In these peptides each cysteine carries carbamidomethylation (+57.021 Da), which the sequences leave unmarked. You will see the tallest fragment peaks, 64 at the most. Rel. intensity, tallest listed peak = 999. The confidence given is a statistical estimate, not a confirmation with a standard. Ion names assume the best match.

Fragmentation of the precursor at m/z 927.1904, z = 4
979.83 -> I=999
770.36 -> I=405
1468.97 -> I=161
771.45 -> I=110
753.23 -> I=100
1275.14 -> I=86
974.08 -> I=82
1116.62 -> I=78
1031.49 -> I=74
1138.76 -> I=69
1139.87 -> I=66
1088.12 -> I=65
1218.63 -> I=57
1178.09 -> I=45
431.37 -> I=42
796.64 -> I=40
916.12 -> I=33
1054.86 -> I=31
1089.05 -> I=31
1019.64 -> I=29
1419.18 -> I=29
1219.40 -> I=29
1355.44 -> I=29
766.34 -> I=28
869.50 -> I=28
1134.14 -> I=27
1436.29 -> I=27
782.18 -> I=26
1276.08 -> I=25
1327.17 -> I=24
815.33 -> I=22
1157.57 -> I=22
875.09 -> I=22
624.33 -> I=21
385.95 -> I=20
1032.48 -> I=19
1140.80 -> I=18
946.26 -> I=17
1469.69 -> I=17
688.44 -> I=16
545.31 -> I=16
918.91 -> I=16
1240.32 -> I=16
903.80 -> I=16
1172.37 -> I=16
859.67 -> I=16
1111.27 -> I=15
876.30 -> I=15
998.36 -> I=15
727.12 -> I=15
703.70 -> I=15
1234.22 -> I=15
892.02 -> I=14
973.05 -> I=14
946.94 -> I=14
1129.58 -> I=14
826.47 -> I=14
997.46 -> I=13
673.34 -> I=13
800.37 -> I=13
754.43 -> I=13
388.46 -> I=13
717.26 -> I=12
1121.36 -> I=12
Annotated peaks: 431.37 -> y4; 624.33 -> b11++; 753.23 -> y7-NH3; 766.34 -> y13++; 770.36 -> y7; 771.45 -> y7 isotope; 782.18 -> b14++; 869.50 -> y8; 979.83 -> b26+++; 1088.12 -> b20++; 1138.76 -> b21++; 1157.57 -> y10; 1218.63 -> b22++; 1275.14 -> b23++; 1355.44 -> b24++; 1419.18 -> b25++; 1468.97 -> b26++
Shortlist:
#1 M(+15.99)HSPQTSAMLFTVDNEAGKITCLCQVPQNAANR, leaning, 80%
#2 MHSPQTSAM(+15.99)LFTVDNEAGKITCLCQVPQNAANR, doubtful, 20%
From protein: Alanine--tRNA ligase, cytoplasmic (AARS1, P49588)
Taxon: Homo sapiens
Neutral mass: 3704.732 Da

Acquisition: This sample is of Homo sapiens origin. Recorded for this sample: material: cultured cells; health: colorectal cancer; mixed cell lines: SW480 (non-metastatic) and SW620 (metastatic). Proteins were cut into peptides with trypsin. MS instrument: LTQ Orbitrap Velos. Low-resolution MS/MS; allow 0.5 m/z on fragment masses.